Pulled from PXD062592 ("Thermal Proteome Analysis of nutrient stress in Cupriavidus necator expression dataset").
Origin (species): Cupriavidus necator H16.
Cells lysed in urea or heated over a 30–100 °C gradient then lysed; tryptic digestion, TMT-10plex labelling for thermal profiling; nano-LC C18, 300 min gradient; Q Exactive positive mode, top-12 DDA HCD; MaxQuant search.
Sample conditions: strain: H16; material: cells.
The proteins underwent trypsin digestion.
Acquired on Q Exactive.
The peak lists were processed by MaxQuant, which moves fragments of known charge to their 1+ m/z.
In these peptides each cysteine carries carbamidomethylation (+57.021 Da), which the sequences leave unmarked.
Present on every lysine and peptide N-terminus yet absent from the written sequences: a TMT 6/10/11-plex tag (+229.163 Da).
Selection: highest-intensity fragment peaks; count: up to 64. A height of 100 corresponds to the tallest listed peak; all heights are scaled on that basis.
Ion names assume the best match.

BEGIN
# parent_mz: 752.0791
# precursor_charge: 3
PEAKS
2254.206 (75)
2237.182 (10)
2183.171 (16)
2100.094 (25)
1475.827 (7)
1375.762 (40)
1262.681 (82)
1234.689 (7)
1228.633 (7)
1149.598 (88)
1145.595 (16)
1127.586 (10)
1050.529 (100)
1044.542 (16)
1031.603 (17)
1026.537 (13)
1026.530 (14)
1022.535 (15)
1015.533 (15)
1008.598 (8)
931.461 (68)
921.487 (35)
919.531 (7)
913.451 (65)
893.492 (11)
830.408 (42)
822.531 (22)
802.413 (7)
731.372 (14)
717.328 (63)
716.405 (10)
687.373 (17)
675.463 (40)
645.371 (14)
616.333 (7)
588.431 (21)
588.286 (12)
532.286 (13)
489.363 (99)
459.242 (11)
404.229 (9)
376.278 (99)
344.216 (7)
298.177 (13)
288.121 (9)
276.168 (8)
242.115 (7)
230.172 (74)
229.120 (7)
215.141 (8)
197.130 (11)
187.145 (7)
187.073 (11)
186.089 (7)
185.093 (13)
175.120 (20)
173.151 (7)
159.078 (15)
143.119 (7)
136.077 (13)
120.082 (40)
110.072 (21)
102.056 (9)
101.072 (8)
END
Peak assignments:
102.056 Imm-E
120.082 Imm-F
159.078 int TG
187.073 int GE
187.145 int IT-CO
197.130 int IT-H2O
215.141 int IT
230.172 tag ion
288.121 int TGE
344.216 b1
376.278 y1
459.242 b2
489.363 y2
588.286 b3
588.431 y3
675.463 y4
717.328 b4
802.413 a5
822.531 y5
830.408 b5
913.451 b6-H2O
931.461 b6
1008.598 y7
1026.530 b7-H2O
1044.542 b7
1127.586 b8-H2O
1145.595 b8
1228.633 b9-H2O
Peptide call: NDEEITLTTGEFSVLK
Est. probability: 99%
Modified residues: only the fixed ones | Formula: C94[13C]8H166N20[15N]2O34 | Precursor mass error: +0.4 ppm | Matched intensity: 51% | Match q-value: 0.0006 | Protein's organism: Cupriavidus necator